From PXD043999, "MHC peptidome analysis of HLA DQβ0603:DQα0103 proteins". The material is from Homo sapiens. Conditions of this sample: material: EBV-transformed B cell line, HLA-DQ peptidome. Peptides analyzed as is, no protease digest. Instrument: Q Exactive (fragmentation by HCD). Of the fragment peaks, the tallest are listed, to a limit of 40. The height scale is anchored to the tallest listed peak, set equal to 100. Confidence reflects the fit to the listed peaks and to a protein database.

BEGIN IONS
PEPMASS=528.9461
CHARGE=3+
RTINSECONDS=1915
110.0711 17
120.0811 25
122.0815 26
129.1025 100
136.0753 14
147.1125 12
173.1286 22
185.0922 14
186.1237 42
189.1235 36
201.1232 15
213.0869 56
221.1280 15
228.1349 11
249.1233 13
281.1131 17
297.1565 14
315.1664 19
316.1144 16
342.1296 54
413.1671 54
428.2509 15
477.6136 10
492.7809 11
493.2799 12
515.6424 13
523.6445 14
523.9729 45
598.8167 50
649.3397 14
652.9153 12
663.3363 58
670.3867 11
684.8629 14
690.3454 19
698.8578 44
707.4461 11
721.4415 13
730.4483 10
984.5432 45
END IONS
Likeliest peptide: GKELNKSINPDEAVA, almost certain, 99%
Chemical formula: C67H113N19O25 | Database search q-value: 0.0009
Fragment assignments:
y2: 189.1235
b2: 186.1237
b3: 315.1664
b4: 428.2509
b6: 670.3867
b9: 984.5432
b9(2+): 492.7809
b11(2+): 598.8167
b12(2+): 663.3363
b13(2+): 698.8578
b3-18: 297.1565
b13-17(2+): 690.3454
internal DEA: 316.1144
internal PDE: 342.1296
internal PDEA: 413.1671
b9(2+) isotope: 493.2799